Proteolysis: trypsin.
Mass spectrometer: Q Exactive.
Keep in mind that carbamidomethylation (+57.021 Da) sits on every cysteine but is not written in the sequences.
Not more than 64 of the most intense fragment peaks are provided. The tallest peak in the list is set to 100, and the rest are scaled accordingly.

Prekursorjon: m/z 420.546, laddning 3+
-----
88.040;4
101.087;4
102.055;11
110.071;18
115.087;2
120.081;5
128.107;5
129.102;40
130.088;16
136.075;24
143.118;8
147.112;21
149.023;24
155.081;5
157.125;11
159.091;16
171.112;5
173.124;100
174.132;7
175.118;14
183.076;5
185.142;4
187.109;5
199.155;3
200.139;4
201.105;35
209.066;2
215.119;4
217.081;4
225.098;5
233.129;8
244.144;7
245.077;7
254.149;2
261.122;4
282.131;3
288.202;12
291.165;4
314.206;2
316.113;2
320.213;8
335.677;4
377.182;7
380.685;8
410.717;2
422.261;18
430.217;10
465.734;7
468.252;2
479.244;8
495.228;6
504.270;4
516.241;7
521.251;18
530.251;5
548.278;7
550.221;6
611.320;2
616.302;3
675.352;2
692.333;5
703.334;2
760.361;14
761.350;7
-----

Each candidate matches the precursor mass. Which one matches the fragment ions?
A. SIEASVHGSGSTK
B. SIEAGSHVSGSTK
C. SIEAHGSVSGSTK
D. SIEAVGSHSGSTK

Choice D, SIEAVGSHSGSTK.

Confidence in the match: high, 99%
Fragment assignments:
* 102.055 = E immonium
* 110.071 = H immonium
* 129.102 = y(1)-H2O
* 130.088 = y(1)-NH3
* 147.112 = y(1)
* 380.685 = y(8) 2+
* 430.217 = y(9) 2+
* 465.734 = y(10) 2+
* 479.244 = y(5)
* 521.251 = y(11)-H2O 2+
* 530.251 = y(11) 2+
* 616.302 = y(6)
* 703.334 = y(7)
* 760.361 = y(8)